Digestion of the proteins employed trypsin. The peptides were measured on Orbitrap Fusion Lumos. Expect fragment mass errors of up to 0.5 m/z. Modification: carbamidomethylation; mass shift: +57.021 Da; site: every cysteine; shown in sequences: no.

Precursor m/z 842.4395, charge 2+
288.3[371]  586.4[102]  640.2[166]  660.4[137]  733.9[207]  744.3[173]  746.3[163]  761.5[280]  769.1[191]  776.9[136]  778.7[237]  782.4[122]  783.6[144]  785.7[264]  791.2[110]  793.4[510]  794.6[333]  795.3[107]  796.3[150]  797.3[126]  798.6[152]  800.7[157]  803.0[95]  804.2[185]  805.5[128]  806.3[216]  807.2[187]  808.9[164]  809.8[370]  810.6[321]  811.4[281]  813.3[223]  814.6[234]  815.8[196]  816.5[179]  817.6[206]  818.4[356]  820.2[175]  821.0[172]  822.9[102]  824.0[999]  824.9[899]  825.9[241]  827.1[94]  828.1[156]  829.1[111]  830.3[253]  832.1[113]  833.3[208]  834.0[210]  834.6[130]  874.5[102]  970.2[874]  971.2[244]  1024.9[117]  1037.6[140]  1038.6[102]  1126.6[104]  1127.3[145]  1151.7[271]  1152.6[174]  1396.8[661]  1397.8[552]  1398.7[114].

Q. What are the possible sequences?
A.
1. FAGEKNYLTKEDLR: confident

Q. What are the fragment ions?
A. y2 288.3 | y5 660.4 | y6 761.5 | y7 874.5 | y8 1037.6 | y9 1151.7 | y13^2+ 769.1 | b12 1396.8 | y8 M+1 1038.6 | b12 M+1 1397.8

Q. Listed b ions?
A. b12.

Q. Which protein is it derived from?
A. Protein S100-A10 (S100a10, P05943), residues 19 to 32.